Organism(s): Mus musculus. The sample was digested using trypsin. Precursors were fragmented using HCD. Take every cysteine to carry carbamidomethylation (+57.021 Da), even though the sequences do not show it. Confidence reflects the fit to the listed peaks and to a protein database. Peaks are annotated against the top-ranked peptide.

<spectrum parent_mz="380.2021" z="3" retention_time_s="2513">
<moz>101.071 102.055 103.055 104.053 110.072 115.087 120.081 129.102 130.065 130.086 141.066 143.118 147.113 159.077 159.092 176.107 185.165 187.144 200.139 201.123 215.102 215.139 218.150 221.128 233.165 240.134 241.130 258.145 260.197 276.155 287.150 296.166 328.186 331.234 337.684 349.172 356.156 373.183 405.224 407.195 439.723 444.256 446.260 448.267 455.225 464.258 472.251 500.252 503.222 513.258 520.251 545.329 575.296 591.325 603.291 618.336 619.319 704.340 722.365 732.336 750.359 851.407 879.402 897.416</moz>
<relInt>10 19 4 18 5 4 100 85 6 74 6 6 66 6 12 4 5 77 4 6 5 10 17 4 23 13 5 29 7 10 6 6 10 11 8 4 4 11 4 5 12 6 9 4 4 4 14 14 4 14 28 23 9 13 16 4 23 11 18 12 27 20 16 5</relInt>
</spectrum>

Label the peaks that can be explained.
147.11 y1 +K
276.16 y2 +E
407.20 y3 +M
439.72 y7++
513.26 y8++ +F
129.10 y1-H2O
130.09 y1-NH3
258.15 y2-H2O
233.17 a2
373.18 int. TRD
405.22 int. FTR
472.25 int. TRDV
520.25 int. FTRD
102.06 immonium E
104.05 immonium M
120.08 immonium F

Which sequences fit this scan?
LFTRDVMEK
Est. probability: 99%